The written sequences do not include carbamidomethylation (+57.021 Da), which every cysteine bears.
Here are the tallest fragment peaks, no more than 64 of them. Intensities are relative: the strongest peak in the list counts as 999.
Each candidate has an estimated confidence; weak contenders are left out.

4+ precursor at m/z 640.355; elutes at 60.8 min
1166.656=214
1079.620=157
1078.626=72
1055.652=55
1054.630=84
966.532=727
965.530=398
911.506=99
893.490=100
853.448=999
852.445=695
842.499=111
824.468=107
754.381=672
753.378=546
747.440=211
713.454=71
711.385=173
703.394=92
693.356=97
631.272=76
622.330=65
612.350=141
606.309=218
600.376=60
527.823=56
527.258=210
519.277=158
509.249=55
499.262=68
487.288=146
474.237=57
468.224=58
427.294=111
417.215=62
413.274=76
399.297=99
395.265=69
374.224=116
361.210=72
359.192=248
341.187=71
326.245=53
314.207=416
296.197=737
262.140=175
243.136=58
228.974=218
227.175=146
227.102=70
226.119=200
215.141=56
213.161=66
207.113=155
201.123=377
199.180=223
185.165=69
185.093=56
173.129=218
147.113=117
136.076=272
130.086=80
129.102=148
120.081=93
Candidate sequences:
1. EFLHLAISPQQGGPQLELVKPEK (0.90)
Chemical formula: C117H188N30O34 | Monoisotopic mass: 2557.3904 Da | Bonds covered: 8 of 22 | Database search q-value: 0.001 | Residues the ladder does not order: E1-H4, L5-A6, P9-L16, V19-E22
Labelled peaks: 120.081 [immonium F], 129.102 [y1-H2O], 130.086 [y1-NH3], 147.113 [y1], 509.249 [b4-H2O], 527.258 [b4], 600.376 [y5], 622.330 [b5-H2O], 703.394 [y13-NH3(2+)], 711.385 [b6], 713.454 [y6], 824.468 [b7], 842.499 [y7], 893.490 [b8-H2O], 911.506 [b8]

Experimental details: Proteolytic enzyme: trypsin. The instrument was Orbitrap Exploris 480, and the fragmentation method was HCD.